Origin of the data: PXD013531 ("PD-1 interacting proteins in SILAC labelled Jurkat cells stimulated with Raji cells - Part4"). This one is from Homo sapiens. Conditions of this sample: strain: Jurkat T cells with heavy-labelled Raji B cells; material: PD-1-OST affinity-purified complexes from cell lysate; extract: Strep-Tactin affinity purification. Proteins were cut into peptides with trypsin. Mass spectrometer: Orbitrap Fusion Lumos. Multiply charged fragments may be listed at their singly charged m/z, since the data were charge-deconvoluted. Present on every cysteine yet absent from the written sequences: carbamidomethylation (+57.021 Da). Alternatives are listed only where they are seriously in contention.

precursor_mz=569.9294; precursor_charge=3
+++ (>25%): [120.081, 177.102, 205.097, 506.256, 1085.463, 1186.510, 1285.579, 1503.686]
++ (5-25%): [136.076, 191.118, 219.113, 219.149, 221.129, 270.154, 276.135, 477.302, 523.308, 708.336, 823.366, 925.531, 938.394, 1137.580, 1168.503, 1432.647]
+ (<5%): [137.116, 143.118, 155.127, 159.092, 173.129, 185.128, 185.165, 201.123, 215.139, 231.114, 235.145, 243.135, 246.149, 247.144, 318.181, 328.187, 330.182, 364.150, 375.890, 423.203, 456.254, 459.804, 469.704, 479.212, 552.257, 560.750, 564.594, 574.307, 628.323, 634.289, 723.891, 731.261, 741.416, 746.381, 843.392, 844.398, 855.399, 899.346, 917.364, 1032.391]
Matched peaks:
imm F	120.081
y(1)-18	137.116
y(1)	155.127
internal VT-28	173.129
a(2)	177.102
internal FA-28	191.118
internal VT	201.123
b(2)	205.097
internal FA	219.113
internal FV-28	219.149
internal FV	247.144
y(2)	270.154
b(3)	276.135
internal AFV	318.181
internal TFD	364.150
b(4)	423.203
y(4)	456.254
y(8)^2	469.704
y(11)-18^2	634.289
y(6)	708.336
y(7)	823.366
y(8)	938.394
y(9)	1085.463
y(10)-18	1168.503
y(10)	1186.510
y(11)	1285.579
y(12)	1432.647
y(13)	1503.686
Putative IDs:
1. GFAFVTFDDHDSVDK(+8), very high
Monoisotopic mass: 1706.7668 Da
Error: -0.2 ppm
Cleavages seen: 11 of 14
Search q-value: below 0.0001
Precursor neutral mass: 1706.766 Da
Residues the ladder does not order: G1-F2, H10-D11, S12-V13